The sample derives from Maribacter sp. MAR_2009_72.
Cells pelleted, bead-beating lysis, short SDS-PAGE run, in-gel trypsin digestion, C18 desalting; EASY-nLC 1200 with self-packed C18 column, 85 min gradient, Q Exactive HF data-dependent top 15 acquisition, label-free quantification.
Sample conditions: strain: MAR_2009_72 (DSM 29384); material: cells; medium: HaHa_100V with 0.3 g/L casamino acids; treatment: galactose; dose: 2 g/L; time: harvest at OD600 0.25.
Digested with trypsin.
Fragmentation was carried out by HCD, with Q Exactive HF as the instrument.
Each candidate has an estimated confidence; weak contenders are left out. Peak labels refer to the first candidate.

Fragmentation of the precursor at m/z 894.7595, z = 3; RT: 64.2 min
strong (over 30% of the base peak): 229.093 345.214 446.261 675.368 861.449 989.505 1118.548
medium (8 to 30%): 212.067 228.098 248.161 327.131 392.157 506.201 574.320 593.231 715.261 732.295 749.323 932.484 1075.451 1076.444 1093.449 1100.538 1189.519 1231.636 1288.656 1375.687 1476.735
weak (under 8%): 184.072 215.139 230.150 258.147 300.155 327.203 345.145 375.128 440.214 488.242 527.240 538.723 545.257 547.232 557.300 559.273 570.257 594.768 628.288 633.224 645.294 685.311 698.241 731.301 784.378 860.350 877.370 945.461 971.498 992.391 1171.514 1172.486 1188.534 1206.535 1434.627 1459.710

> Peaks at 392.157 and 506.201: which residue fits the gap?
The distance between the peaks is 114.044, which fits the residue mass of asparagine (N), 114.043.

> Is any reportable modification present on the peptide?
Nope.

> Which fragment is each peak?
  248.16 y2 +TK
  345.21 y3 +P
  446.26 y4 +T
  574.32 y5 +Q
  675.37 y6 +T
  861.45 y7 +W
  932.48 y8 +A
  989.51 y9 +G
  1118.55 y10 +E
  1231.64 y11 +L
  1288.66 y12 +G
  1375.69 y13 +S
  1476.74 y14 +T
  229.09 b2 +NN
  392.16 b3 +Y
  506.20 b4 +N
  593.23 b5 +S
  749.32 b7 +GV
  1093.45 b11
  1206.54 b12 +I
  230.15 y2-H2O
  327.20 y3-H2O
  971.50 y9-H2O
  1100.54 y10-H2O
  1459.71 y14-NH3
  212.07 b2-NH3
  375.13 b3-NH3
  633.22 b6-NH3
  732.30 b7-NH3
  860.35 b9-NH3
  1075.45 b11-H2O
  1188.53 b12-H2O
  1189.52 b12-NH3
  1434.63 b15-NH3
  215.14 int TI
  258.15 int SGL
  300.16 int GLE

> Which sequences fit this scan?
NNYNSGVGADTITSGLEGAWTQTPTK
Estimated confidence: 0.99
Lower-ranked matches: none

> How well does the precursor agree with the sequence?
Error in ppm: -0.1 (calculated m/z 894.7596).

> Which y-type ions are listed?
y2, y3, y4, y5, y6, y7, y8, y9, y10, y11, y12, y13 and y14.